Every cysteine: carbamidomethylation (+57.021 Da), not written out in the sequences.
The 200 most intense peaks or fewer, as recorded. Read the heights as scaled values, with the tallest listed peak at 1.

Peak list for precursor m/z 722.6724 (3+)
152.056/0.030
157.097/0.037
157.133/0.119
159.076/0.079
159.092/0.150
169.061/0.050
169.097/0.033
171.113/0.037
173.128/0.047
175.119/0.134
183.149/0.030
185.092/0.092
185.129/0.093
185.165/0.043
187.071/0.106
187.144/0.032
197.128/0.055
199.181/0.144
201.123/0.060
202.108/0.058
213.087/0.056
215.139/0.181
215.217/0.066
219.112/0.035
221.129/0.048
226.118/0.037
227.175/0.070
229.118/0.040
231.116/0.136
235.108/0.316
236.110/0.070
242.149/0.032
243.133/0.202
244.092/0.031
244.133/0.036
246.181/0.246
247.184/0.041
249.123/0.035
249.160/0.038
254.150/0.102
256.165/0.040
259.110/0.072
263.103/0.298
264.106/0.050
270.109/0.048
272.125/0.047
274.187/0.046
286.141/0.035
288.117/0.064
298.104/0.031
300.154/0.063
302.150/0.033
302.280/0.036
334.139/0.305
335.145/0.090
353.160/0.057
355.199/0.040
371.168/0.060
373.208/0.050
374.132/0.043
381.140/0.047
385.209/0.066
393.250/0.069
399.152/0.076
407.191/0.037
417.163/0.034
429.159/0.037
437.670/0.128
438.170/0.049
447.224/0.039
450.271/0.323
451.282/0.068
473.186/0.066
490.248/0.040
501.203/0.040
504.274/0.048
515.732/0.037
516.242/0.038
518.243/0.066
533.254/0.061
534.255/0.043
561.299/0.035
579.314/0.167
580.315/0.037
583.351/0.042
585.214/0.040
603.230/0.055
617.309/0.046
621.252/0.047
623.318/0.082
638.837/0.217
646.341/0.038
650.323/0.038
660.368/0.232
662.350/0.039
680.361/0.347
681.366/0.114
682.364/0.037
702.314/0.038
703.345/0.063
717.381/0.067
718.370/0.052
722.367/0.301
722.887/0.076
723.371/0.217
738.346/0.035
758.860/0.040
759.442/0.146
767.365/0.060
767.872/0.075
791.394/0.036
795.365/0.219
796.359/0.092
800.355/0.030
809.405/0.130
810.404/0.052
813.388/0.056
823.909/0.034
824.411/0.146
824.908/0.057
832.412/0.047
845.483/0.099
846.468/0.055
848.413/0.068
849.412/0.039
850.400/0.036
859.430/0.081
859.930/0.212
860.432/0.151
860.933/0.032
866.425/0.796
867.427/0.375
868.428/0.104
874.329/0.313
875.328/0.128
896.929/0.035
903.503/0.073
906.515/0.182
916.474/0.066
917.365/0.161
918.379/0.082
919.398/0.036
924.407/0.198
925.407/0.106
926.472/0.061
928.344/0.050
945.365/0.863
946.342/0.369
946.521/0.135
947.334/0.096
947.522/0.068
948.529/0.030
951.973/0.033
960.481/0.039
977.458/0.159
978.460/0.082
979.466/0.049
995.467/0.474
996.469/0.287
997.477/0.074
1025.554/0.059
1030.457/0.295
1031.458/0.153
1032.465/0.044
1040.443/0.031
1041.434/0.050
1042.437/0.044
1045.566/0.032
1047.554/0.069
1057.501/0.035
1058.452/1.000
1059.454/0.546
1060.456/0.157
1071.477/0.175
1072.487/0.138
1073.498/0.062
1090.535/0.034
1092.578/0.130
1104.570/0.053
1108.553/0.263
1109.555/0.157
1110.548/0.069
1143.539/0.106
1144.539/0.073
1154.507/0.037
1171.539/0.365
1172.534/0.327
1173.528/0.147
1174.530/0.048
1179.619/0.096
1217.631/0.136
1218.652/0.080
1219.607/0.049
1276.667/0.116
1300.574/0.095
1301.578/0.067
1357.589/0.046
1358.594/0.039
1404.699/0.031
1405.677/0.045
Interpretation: [-17.0265]-QFDDNDRAILEGETEGFVK
Match confidence: 0.99
Runners-up: -
Elemental formula: C94H140N24O35 | Theoretical neutral mass: 2164.9913 Da | Cleavages seen: 13 of 18 | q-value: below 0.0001 | Species: Ectocarpus siliculosus | Observed mass: 2164.995 Da
Interpreted peaks: 1058.452 b(9); 945.365 b(8); 866.425 y(8); 1059.454 b(9) iso1; 995.467 y(9); 867.427 y(8) iso1; 1171.539 b(10); 680.361 y(6); 1172.534 b(10) iso1; 450.271 y(4); 874.329 b(7); 1030.457 a(9); 996.469 y(9) iso1; 1108.553 y(10); 246.181 y(2); 243.133 int. LE; 215.139 int. LE-CO; 579.314 y(5); 977.458 y(9)-H2O; 1109.555 y(10) iso1; 1060.456 b(9) iso2; 1031.458 a(9) iso1; 1173.528 b(10) iso2; 199.181 int. IL-CO; 231.116 a(2); 809.405 y(7); 437.670 b(7)(2+); 875.328 b(7) iso1; 157.133 int. AI-CO; 681.366 y(6) iso1; 1143.539 a(10); 187.071 int. EG; 868.428 y(8) iso2; 1300.574 b(11); 185.129 int. AI; 978.460 y(9)-H2O iso1; 159.076 int. EG-CO; 997.477 y(9) iso2; 1144.539 a(10) iso1; 259.110 b(2); 227.175 int. IL; 393.250 y(3); 848.413 y(8)-H2O; 1301.578 b(11) iso1; 473.186 b(8)(2+); 288.117 int. GET; 300.154 int. LEG; 197.128 y(3)(2+); 810.404 y(7) iso1; 169.061 int. EG-H2O; 1041.434 b(9)-NH3; 928.344 b(8)-NH3; 979.466 y(9)-H2O iso2; 438.170 b(7)(2+) iso1; 1174.530 b(10) iso3; 270.109 int. GET-H2O; 1357.589 b(12); 1042.437 b(9)-NH3 iso1; 1032.465 a(9) iso2; 374.132 b(3); 247.184 y(2) iso1; 501.203 int. DNDR; 1358.594 b(12) iso1; 849.412 y(8)-H2O iso1; 662.350 y(6)-H2O; 580.315 y(5) iso1; 682.364 y(6) iso2; 429.159 b(7)-NH3(2+); 1154.507 b(10)-NH3; 791.394 y(7)-H2O; 561.299 y(5)-H2O; 1090.535 y(10)-H2O; 417.163 int. EGET; 1040.443 b(9)-H2O
Probably co-isolated: DFAIALESDEEVKALGDDVK/3 at m/z 722.03, with 263.103 b(2); 334.139 b(3); 447.224 b(4); 533.254 y(5); 646.341 y(6); 717.381 y(7)

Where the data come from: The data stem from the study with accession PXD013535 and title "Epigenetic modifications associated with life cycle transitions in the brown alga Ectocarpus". Sample: Ectocarpus siliculosus. Recorded for this sample: strain: Ec32; material: histones from isolated nuclei; extract: acid-extracted histones, SDS-PAGE gel band, protease digest. Proteins were digested with trypsin. Which instrument and fragmentation? Q Exactive HF-X and HCD.